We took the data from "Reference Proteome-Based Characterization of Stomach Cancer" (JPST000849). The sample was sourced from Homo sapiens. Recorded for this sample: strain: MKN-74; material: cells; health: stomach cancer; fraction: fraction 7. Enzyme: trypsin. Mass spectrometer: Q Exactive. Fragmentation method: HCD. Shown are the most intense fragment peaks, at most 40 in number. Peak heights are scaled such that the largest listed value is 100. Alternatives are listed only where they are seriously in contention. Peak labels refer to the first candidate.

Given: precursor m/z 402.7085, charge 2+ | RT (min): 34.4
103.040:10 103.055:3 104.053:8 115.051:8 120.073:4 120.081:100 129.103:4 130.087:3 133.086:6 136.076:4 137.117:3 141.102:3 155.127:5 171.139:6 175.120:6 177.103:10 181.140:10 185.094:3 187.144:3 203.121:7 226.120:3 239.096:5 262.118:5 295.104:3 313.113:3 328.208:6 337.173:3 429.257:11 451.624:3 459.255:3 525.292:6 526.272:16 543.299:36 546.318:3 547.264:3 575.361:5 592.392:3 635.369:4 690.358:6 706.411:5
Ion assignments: y1 (181.140), y2 (328.208), y3 (429.257), y4 (543.299), y5 (690.358), b2 (115.051), b3 (262.118), y4-18 (525.292), y4-17 (526.272), y5-17^2+ (337.173), imm F (120.081)
Proposed peptide: GGFNTFR(+6.02) (high)
Molecular formula: C30[13C]6H51N11O10 | Explained intensity: 61% | Bond coverage: 5 of 6 | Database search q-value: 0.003 | From protein: Probable ATP-dependent RNA helicase DDX5 (DDX5, P17844) | Residues: 503-509 | Taxon: Homo sapiens | Measured neutral mass: 803.402 Da | Order taken from the database: none